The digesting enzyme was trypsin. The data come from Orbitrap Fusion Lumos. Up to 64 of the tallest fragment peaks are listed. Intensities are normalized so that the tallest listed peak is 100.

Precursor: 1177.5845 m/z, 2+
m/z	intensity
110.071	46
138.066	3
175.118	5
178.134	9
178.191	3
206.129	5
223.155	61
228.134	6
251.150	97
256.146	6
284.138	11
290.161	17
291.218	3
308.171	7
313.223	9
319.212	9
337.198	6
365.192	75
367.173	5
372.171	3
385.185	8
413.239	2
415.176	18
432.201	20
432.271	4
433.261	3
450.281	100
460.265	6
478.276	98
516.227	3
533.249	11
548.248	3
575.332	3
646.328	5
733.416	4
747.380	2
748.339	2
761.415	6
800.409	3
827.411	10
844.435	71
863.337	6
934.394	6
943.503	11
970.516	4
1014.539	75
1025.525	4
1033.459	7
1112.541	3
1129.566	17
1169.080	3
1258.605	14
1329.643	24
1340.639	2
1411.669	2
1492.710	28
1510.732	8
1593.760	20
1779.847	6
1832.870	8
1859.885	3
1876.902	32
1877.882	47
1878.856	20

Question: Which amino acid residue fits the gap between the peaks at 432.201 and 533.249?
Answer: The residue mass of threonine (T) is 101.048, which matches the gap of 101.048.

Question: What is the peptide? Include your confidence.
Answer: HLGGIPWTYAEDAVPTLTPC[+57.0215]R - near certain

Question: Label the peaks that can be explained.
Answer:
imm H: 110.071
y1: 175.118
a2: 223.155
LGG internal: 228.134
b2: 251.150
PW-CO internal: 256.146
PW internal: 284.138
b3-H2O: 290.161
b3: 308.171
a4: 337.198
b4: 365.192
PWT internal: 385.185
PTLT internal: 413.239
y3-NH3: 415.176
y3: 432.201
a5: 450.281
b5-H2O: 460.265
b5: 478.276
y4-NH3: 516.227
y4: 533.249
PWTY internal: 548.248
b6: 575.332
y5: 646.328
a7: 733.416
y6: 747.380
b7: 761.415
y7-NH3: 827.411
y7: 844.435
y8: 943.503
y9: 1014.539
b9: 1025.525
y10-NH3: 1112.541
y10: 1129.566
parent-NH3++: 1169.080
y11: 1258.605
y12: 1329.643
b12: 1340.639
b13: 1411.669
y13: 1492.710
b14: 1510.732
y14: 1593.760
y15: 1779.847
y16-NH3: 1859.885
y16: 1876.902

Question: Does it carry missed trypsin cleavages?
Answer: There are none.